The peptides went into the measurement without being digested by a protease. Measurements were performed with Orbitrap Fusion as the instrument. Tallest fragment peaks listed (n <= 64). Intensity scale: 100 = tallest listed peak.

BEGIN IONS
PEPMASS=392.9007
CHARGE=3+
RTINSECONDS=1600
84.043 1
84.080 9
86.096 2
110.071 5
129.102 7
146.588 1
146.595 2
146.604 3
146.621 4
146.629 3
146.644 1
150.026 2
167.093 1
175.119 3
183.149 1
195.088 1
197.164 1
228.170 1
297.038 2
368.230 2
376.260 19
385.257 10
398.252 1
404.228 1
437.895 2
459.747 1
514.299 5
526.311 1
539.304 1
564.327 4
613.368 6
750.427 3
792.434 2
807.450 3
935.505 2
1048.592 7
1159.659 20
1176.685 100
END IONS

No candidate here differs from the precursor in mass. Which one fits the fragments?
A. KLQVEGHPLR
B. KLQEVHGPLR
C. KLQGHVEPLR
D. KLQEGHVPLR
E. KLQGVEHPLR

Best fit: C
Matched fragment ions of the b and y series: 7 for A, 7 for B, 11 for C, 7 for D and 8 for E.

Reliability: 99%
Annotation:
- 175.119: y1
- 385.257: y3
- 514.299: y4
- 613.368: y5
- 750.427: y6
- 807.450: y7
- 404.228: y7 2+
- 935.505: y8
- 1048.592: y9
- 564.327: b5
- 792.434: b7
- 368.230: y3-NH3
- 459.747: y8-NH3 2+
- 1176.685: prec
- 84.043: immonium E-H2O
- 84.080: immonium K-NH3
- 86.096: immonium L/I
- 110.071: immonium H